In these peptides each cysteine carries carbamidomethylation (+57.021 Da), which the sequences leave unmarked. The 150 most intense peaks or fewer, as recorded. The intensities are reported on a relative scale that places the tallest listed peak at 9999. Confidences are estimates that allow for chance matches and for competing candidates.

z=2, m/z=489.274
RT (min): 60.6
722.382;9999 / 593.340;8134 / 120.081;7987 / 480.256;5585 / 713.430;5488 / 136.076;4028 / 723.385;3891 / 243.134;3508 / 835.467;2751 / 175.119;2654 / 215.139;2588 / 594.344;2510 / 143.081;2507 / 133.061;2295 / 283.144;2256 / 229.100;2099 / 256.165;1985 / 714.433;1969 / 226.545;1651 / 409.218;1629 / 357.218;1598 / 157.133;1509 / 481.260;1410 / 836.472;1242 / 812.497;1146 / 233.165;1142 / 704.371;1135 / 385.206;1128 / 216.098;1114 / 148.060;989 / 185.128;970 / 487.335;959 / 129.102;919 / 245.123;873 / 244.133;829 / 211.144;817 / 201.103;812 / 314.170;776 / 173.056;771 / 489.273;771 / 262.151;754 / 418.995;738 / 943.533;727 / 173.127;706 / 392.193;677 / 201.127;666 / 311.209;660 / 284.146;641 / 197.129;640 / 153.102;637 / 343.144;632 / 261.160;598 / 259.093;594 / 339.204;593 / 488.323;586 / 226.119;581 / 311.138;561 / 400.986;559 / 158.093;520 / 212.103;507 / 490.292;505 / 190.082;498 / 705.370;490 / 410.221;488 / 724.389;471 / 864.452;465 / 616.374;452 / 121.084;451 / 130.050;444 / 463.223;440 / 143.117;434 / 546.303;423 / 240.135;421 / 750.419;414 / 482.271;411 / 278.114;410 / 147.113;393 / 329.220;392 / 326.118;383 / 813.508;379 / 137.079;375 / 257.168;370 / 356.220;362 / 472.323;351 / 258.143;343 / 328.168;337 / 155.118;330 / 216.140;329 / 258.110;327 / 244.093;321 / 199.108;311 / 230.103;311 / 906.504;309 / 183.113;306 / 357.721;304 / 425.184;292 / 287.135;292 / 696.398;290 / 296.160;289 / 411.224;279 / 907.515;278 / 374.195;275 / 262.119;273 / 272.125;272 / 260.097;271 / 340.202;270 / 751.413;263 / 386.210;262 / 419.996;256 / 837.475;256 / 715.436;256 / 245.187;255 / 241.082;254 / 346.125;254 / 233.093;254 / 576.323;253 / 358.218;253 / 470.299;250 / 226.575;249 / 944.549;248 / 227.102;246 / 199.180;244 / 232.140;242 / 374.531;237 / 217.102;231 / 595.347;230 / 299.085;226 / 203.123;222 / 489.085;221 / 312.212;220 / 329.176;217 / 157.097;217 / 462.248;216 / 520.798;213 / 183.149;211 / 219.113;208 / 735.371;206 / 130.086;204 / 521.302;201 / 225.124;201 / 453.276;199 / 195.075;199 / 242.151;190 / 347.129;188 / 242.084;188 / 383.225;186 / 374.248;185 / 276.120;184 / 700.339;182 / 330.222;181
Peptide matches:
- AAIEIAFSR | 99%
Molecular formula: C44H72N12O13; Bond coverage: 8 of 8; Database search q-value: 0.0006; Protein match: Protein translocase subunit SecD (secD, A0ABX5QSF9); Protein positions: 397-405; Species: Fervidobacterium changbaicum; Observed mass: 976.533 Da; Residues whose order the peaks leave open: none
Interpreted peaks: 175.119: y1, 262.151: y2, 409.218: y3, 480.256: y4, 593.340: y5, 722.382: y6, 835.467: y7, 906.504: y8, 143.081: b2, 256.165: b3, 385.206: b4, 158.093: y1-NH3, 245.123: y2-NH3, 392.193: y3-NH3, 462.248: y4-H2O, 704.371: y6-H2O, 489.273: precursor++, 157.133: AI-CO internal, 185.128: AI internal, 215.139: IE-CO internal, 219.113: AF internal, 225.124: IE-H2O internal, 243.134: IE internal, 296.160: AIE-H2O internal, 314.170: AIE internal, 356.220: IEI internal, 120.081: immonium F, 121.084: immonium F M+1, 216.140: IE-CO internal M+1, 257.168: b3 M+1, 386.210: b4 M+1, 410.221: y3 M+1, 411.224: y3 M+2, 481.260: y4 M+1, 594.344: y5 M+1, 595.347: y5 M+2, 705.370: y6-H2O M+1, 723.385: y6 M+1, 724.389: y6 M+2, 836.472: y7 M+1, 837.475: y7 M+2, 907.515: y8 M+1

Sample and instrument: The origin of the sample is Fervidobacterium changbaicum. Protease for the digest: trypsin. Instrument = Orbitrap Exploris 480.